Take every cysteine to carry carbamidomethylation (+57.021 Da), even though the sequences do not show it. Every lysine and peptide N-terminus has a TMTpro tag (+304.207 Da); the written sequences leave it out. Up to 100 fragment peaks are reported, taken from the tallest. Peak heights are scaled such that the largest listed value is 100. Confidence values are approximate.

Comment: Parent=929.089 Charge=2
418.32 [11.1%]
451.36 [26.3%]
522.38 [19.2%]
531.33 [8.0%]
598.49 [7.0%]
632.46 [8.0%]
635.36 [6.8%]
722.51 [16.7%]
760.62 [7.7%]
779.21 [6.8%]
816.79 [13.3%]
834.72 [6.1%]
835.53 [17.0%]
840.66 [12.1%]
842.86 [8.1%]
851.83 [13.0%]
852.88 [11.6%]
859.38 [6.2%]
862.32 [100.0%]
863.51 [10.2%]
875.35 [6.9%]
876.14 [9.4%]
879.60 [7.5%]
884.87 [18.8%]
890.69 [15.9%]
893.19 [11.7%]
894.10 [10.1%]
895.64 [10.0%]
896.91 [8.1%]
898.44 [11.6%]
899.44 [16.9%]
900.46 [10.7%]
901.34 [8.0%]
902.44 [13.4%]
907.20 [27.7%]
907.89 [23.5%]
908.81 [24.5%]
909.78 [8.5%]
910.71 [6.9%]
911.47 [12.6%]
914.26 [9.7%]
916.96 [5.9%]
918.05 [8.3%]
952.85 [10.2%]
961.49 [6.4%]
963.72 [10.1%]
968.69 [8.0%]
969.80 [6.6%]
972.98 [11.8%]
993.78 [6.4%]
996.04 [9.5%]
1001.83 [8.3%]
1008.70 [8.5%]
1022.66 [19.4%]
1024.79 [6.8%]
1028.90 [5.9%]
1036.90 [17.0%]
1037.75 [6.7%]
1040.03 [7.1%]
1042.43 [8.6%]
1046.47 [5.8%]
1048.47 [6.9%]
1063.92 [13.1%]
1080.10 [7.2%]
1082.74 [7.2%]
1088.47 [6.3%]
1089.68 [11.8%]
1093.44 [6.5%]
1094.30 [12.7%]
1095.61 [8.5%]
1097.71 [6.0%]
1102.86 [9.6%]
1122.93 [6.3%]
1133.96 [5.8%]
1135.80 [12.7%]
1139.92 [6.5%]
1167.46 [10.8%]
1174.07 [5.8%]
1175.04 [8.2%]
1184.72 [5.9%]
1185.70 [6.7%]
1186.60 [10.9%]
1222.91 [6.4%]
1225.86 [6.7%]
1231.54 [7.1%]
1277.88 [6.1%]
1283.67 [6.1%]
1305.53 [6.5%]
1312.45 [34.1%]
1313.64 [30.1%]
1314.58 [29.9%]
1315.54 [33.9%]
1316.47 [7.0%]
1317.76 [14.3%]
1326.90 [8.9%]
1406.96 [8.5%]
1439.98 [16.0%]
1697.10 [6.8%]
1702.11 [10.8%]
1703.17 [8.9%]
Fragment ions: 451.36 [y1 +K] | 522.38 [y2 +A] | 635.36 [y3 +L] | 722.51 [y4 +S] | 835.53 [y5 +L] | 1097.71 [y7 +YV] | 1225.86 [y8 +Q] | 1326.90 [y9 +T] | 1439.98 [y10 +L] | 418.32 [b1 +L] | 531.33 [b2 +L] | 632.46 [b3 +T] | 760.62 [b4 +Q] | 1022.66 [b6 +YV] | 1135.80 [b7 +L] | 1222.91 [b8 +S] | 1406.96 [b10 +LA] | 1317.76 [b9-H2O]
Best candidate: LLTQYVLSLAK (confident, 99%)
Modified residues: only the fixed ones | Chemical formula: C75[13C]14H151N15[15N]4O22 | Theoretical neutral mass: 1856.1632 Da | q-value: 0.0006 | Protein's organism: Homo sapiens | Measured neutral mass: 1856.163 Da | Residues the ladder does not order: Y5-V6

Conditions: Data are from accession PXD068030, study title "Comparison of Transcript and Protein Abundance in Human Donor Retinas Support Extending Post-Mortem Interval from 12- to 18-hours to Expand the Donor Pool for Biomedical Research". The sample was prepared from Homo sapiens. Sample conditions: material: retina (macular punch inferior to fovea); mixed in multiplex: post-mortem interval 12 h and 18 h, 7 donors; fraction: high pH fraction 50% acetonitrile. Peptides were generated by digestion with trypsin. Recorded with CID fragmentation (instrument: Orbitrap Eclipse). The fragment scans are low resolution (about ±0.5 m/z).